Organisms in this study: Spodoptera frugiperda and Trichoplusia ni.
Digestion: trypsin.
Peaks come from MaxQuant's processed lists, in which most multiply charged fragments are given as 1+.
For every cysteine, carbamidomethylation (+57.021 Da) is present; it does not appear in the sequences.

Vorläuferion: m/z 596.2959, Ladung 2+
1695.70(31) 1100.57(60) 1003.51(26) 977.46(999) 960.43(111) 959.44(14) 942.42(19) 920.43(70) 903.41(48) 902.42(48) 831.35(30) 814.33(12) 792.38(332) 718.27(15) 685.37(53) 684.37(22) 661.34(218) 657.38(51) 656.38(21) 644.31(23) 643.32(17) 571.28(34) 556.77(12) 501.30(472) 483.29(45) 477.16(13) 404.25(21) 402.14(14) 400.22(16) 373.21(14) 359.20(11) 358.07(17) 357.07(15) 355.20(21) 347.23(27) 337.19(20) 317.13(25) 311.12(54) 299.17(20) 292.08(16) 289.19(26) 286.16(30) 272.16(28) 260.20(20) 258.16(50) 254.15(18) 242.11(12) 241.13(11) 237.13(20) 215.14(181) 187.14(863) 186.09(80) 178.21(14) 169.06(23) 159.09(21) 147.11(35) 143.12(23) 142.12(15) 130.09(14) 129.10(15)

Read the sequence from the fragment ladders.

The precursor's neutral mass is 1190.577 Da, given m/z 596.2959 and charge 2+.

The y ions, taken from the C-terminus, build up from water plus a proton (19.018):
y1 147.11: +128.09 = K
y2 260.20: +113.09 = L/I
y3 347.23: +87.03 = S
y4 404.25: +57.02 = G
y5 501.30: +97.05 = P
y6 661.34: +160.04 = C(+57.02)
y7 792.38: +131.04 = M
y8 920.43: +128.05 = Q
y9 977.46: +57.03 = G
Last y -> MH+ (whole peptide): 214.12 = possibly L/I + T

From a start of one proton (1.007), the b ions read from the N-terminal end:
b2 215.14: +214.13 = possibly L/I + T
b3 272.16: +57.02 = G
b4 400.22: +128.06 = Q

From these steps alone: (214.13 Da)GQMCPGSLK. Each L may be isoleucine.

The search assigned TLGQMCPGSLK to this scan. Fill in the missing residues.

214.13 = TL (calculated 214.132)
Whole peptide: calculated 1190.579 Da, measured 1190.577.

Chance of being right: 0.99
Assigned peaks:
ion	m/z
y1-18	129.10
y1-17	130.09
y1	147.11
internal-GQ	186.09
a2	187.14
b2	215.14
internal-PGS	242.11
b3-18	254.15
y2	260.20
b3	272.16
internal-MC	292.08
internal-LGQ	299.17
internal-GQM	317.13
y3	347.23
internal-PGSL	355.20
b4	400.22
internal-CPGS	402.14
y4	404.25
internal-GQMC	477.16
y5-18	483.29
y5	501.30
y6-18	643.32
y6-17	644.31
y6	661.34
y7	792.38
y8-18	902.42
y8-17	903.41
y8	920.43
y9-18	959.44
y9-17	960.43
y9	977.46